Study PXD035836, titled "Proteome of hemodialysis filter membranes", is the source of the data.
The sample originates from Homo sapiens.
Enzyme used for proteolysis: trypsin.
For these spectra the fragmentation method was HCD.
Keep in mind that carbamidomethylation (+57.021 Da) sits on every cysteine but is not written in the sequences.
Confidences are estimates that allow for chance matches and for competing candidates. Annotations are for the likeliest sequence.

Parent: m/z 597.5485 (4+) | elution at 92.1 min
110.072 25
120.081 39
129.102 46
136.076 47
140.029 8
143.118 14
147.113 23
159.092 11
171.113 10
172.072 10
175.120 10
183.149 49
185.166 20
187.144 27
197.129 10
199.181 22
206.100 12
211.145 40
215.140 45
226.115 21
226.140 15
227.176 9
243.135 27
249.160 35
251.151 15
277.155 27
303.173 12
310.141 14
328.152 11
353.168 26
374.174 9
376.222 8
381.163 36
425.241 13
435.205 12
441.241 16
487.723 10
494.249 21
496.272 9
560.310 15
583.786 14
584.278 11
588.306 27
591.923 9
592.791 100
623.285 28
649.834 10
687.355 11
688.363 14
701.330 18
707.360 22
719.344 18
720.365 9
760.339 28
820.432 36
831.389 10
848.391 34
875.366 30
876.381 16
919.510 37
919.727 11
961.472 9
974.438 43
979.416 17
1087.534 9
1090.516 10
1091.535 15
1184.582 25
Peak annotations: 110.072 [immonium H] | 120.081 [immonium F] | 129.102 [y1-H2O] | 147.113 [y1] | 310.141 [internal PET-H2O] | 328.152 [internal PET] | 374.174 [b3] | 425.241 [internal PIVD] | 435.205 [y3] | 487.723 [y8 2+] | 560.310 [a5] | 583.786 [y10-H2O 2+] | 584.278 [y10-NH3 2+] | 588.306 [b5] | 592.791 [y10 2+] | 623.285 [y5] | 701.330 [b6-H2O] | 719.344 [b6] | 760.339 [y6] | 848.391 [b7] | 875.366 [y7] | 961.472 [b8] | 974.438 [y8] | 1087.534 [y9] | 1090.516 [b9] | 1184.582 [y10]
Assignment: FPETLMEIEIPIVDHSTCQK
Est. probability: 99%
Modified residues: only the fixed ones | Elemental formula: C105H167N25O34S2 | Monoisotopic mass: 2386.1549 Da | Precursor error: +4.2 ppm | Bonds covered: 14 of 19 | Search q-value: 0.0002 | Protein: Mannan-binding lectin serine protease 1 (MASP1, P48740) | Neutral mass: 2386.165 Da | Order not fixed by the main ion series: F1-E3, T4-L5, S16-T17, C18-Q19